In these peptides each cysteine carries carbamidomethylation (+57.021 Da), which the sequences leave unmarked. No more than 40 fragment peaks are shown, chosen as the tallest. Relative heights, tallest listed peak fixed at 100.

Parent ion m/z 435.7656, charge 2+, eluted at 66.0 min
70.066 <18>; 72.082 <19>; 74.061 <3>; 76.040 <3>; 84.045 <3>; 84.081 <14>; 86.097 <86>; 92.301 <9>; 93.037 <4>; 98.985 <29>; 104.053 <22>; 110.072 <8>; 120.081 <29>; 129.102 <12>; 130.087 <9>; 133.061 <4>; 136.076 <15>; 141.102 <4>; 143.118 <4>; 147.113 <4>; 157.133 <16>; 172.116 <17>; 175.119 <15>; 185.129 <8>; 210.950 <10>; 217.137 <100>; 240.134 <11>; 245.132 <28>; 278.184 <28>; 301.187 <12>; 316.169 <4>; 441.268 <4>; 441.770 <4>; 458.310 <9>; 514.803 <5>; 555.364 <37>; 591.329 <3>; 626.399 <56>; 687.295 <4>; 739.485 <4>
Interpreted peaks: [(175.119, "y1"), (458.310, "y4"), (555.364, "y5"), (278.184, "y5^2"), (626.399, "y6"), (739.485, "y7"), (245.132, "b2"), (316.169, "b3"), (217.137, "a2"), (157.133, "int IA-CO"), (185.129, "int IA"), (240.134, "int APA"), (70.066, "immonium P"), (72.082, "immonium V"), (86.097, "immonium L/I"), (104.053, "immonium M")]
Rank 1: MIAPAVLR, 98%
Mods: none
Elemental formula: C39H71N11O9S
Error: +1.1 ppm
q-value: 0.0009
Protein's organism: Mus musculus
Observed mass: 869.517 Da
Stretches of unproven order: A5-L7

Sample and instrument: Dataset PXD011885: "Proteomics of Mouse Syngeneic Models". The analysed material came from Mus musculus. Lysis in 100 mM sodium carbonate; 20,000 g pellet as membrane fraction solubilised in RIPA; FASP digestion with trypsin/LysC; nano-LC C18 EASY-Spray column on Q Exactive, label-free (LFQ). The sample: strain: EMT6; tumor type: breast cancer; extract: membrane-enriched fraction. Proteins were cut into peptides with trypsin. MS/MS on Q Exactive, fragmentation by HCD.